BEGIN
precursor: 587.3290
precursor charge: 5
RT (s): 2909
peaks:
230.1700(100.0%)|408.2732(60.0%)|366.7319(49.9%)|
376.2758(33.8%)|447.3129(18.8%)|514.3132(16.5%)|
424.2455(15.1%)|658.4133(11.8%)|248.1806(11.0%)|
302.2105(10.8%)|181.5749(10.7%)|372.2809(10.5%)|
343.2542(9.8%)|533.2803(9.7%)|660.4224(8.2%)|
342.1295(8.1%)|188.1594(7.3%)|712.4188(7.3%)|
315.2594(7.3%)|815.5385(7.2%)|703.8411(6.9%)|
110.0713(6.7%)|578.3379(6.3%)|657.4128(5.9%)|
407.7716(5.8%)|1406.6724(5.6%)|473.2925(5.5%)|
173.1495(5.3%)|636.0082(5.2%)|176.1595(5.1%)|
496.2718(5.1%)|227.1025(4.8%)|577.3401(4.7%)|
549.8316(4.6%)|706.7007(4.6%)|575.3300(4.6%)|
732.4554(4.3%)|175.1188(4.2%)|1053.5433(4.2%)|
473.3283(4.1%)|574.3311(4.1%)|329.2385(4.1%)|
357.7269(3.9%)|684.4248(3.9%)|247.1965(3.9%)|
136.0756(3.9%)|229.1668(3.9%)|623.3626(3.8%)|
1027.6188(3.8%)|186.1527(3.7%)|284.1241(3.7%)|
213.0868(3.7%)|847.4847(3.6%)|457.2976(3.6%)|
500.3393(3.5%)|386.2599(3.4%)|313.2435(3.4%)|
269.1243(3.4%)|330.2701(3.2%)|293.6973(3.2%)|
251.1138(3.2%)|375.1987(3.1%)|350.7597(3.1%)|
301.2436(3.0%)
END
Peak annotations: 213.0868 -> int. DP, 227.1025 -> int. PE, 230.1700 -> whole tag, 284.1241 -> int. PDA, 293.6973 -> y3-NH3++, 302.2105 -> y3++, 315.2594 -> a1, 342.1295 -> int. PED, 343.2542 -> b1, 350.7597 -> b2++, 357.7269 -> y4-H2O++, 366.7319 -> y4++, 376.2758 -> y1, 408.2732 -> b3++, 424.2455 -> y5++, 447.3129 -> y2, 473.2925 -> int. K(tmt)D, 500.3393 -> int. AAK(tmt), 514.3132 -> b5++, 533.2803 -> y6++, 549.8316 -> b6++, 623.3626 -> b11+++, 636.0082 -> y12+++, 703.8411 -> y9++, 706.7007 -> y14+++, 712.4188 -> int. PDAAK(tmt), 732.4554 -> y4, 815.5385 -> b3, 847.4847 -> y5, 1027.6188 -> b5, 1406.6724 -> y9
Possible peptides:
1) (tmt)-IK(tmt)DPDAAK(tmt)PEDW(diox)DERAK(tmt) | 0.90
Formula: C118[13C]16H214N28[15N]4O40
Matched intensity: 71%
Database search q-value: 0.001

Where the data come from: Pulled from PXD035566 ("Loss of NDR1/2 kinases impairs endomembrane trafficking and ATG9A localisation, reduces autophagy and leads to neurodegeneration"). The analysed material came from Mus musculus. The sample: strain: C57BL/6J background; material: hippocampus; time: postnatal day 20; extract: total proteome (phospho-enrichment flow-through), high-pH reversed-phase fraction; tmt mix: 5 control and 5 Ndr1/2 double knockout hippocampi; fraction: high-pH fraction 4. enzyme=trypsin. Measured on Orbitrap Eclipse (HCD).